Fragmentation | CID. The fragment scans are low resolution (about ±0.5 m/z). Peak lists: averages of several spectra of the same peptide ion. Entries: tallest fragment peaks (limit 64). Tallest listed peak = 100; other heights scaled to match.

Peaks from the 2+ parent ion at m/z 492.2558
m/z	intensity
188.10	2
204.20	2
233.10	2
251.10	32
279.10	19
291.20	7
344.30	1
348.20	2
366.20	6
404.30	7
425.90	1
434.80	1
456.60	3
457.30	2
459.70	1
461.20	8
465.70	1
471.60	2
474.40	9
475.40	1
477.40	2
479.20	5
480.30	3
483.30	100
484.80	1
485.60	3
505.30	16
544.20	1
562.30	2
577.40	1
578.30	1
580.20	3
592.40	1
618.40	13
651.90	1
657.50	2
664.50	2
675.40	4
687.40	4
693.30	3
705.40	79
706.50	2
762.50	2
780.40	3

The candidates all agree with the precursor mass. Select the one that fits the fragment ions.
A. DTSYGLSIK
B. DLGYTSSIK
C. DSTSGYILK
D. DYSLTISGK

DYSLTISGK, option D. Counting the matched b and y ions gives 1 for A, 1 for B, 1 for C and 13 for D.

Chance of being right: 0.99
Fragment assignments: 251.10 -> a2, 279.10 -> b2, 291.20 -> y3, 348.20 -> b3-H2O, 366.20 -> b3, 404.30 -> y4, 461.20 -> b4-H2O, 479.20 -> b4, 483.30 -> p-H2O++, 505.30 -> y5, 562.30 -> b5-H2O, 580.20 -> b5, 618.40 -> y6, 675.40 -> b6-H2O, 687.40 -> y7-H2O, 693.30 -> b6, 705.40 -> y7, 706.50 -> y7 isotope, 762.50 -> b7-H2O, 780.40 -> b7